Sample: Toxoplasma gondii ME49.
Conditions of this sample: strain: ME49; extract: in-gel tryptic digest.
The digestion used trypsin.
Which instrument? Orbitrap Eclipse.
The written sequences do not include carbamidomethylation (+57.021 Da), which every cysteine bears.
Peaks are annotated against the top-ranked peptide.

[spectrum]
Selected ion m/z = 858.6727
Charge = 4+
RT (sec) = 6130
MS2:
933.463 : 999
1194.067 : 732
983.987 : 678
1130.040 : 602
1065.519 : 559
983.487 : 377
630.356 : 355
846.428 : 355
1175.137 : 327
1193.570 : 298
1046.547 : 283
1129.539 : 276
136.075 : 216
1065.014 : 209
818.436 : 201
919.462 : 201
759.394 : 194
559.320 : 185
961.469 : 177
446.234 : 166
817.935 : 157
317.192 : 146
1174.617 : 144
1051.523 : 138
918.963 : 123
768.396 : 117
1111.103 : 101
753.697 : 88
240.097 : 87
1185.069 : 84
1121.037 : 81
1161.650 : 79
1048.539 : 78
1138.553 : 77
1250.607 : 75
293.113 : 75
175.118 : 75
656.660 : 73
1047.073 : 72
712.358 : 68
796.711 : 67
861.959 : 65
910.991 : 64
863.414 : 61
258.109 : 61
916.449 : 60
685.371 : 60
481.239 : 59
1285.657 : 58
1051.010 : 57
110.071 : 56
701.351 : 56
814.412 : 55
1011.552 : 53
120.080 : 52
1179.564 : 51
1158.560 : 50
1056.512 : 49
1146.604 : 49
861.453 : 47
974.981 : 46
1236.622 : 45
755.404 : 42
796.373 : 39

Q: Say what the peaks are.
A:
175.12  y1
317.19  y3
446.23  y4
559.32  y5
630.36  y6
759.39  y7
846.43  y8
933.46  y9
1046.55  y10
1174.62  y11
916.45  y25³⁺
685.37  b6
814.41  b7
961.47  b8
481.24  b8²⁺
1285.66  b12
768.40  b14²⁺
817.94  b15²⁺
861.45  b16²⁺
918.96  b17²⁺
983.49  b18²⁺
1065.01  b19²⁺
1129.54  b20²⁺
1193.57  b21²⁺
974.98  b18-NH3²⁺
1056.51  b19-NH3²⁺
1121.04  b20-NH3²⁺
1185.07  b21-NH3²⁺
240.10  internal EQ-H2O
258.11  internal EQ
293.11  internal EY
110.07  imm. H
120.08  imm. F
136.08  imm. Y
818.44  b15²⁺ isotope
861.96  b16²⁺ isotope
919.46  b17²⁺ isotope
983.99  b18²⁺ isotope
1130.04  b20²⁺ isotope
1194.07  b21²⁺ isotope

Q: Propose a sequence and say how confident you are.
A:
#1 KRADVDEFPGVAHLVSDEYEQISSEALEAAR | 99%

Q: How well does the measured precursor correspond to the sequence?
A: With a calculated m/z of 858.6733, the error comes to -0.7 ppm.

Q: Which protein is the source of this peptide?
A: Ribosomal protein RPL10 (RPL10, A0A125YSQ4), residues 39 to 69.